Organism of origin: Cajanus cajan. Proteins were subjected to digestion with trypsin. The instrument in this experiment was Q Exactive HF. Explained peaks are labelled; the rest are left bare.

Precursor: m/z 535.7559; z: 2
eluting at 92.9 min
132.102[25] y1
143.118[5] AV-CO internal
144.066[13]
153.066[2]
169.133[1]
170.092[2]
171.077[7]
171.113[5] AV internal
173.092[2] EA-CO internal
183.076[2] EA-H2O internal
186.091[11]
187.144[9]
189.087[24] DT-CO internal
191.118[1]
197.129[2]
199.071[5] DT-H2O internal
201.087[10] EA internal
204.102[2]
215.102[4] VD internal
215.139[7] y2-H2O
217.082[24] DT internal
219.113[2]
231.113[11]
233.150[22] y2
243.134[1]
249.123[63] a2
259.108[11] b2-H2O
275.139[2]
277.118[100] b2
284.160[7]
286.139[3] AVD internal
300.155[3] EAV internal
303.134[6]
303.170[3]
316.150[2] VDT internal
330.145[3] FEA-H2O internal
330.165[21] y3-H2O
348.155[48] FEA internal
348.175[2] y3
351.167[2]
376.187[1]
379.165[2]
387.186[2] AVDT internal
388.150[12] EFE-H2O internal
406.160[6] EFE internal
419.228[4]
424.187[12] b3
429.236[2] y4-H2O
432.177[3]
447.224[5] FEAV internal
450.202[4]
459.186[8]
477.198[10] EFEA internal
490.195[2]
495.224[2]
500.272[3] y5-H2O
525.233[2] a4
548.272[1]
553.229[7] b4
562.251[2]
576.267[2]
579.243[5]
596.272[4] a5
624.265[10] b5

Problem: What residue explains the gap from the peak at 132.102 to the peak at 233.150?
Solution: The difference is 101.048, which corresponds to threonine (T), residue mass 101.048.

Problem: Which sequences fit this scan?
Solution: FEFEAVDTI
Match confidence: near certain, 99%

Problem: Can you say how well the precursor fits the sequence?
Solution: The calculated m/z comes out at 535.7557, for an error of +0.4 ppm.

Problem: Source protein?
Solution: Ribulose bisphosphate carboxylase large chain (KK1_047630, A0A151QNH8), residues 141 to 149 (shared; other genes: 1).

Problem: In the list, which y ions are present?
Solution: y1, y2 and y3.

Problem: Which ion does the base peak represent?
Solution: m/z 277.118 is assigned as b2, that is, the first 2 residues (FE), charge 1+.